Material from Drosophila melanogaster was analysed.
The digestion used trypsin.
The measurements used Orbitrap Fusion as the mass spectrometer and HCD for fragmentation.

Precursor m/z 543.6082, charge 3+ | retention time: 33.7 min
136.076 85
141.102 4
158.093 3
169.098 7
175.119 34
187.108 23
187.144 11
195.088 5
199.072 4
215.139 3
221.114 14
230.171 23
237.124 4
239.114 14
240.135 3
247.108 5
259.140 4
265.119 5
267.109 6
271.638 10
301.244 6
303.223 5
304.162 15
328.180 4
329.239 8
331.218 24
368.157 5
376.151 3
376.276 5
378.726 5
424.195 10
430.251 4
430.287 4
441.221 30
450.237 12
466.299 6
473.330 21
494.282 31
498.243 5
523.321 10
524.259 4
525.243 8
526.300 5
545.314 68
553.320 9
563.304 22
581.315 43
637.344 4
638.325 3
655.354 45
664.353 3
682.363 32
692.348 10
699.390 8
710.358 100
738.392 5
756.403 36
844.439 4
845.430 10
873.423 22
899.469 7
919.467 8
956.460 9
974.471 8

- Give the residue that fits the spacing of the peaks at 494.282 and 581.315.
  The separation is 87.033, consistent with serine (S) at residue mass 87.032.

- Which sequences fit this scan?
  [+229.1629]-TYSEYTLTHER [0.99]

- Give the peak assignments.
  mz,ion
136.076,immonium Y
158.093,y1-NH3
175.119,y1
187.144,internal-TL-CO
215.139,internal-TL
221.114,y3++
230.171,intact tag
237.124,internal-YT-CO
239.114,internal-TH
247.108,internal-YT-H2O
265.119,internal-YT
267.109,internal-HE
271.638,y4++
303.223,a1
304.162,y2
328.180,y5++
331.218,b1
368.157,internal-THE
424.195,y3-NH3
441.221,y3
494.282,b2
524.259,y4-H2O
525.243,y4-NH3
553.320,a3
563.304,b3-H2O
581.315,b3
637.344,y5-H2O
638.325,y5-NH3
655.354,y5
682.363,a4
692.348,b4-H2O
710.358,b4
738.392,y6-H2O
756.403,y6
845.430,a5
873.423,b5
919.467,y7
956.460,b6-H2O
974.471,b6

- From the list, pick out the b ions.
  b1, b2, b3, b4, b5 and b6.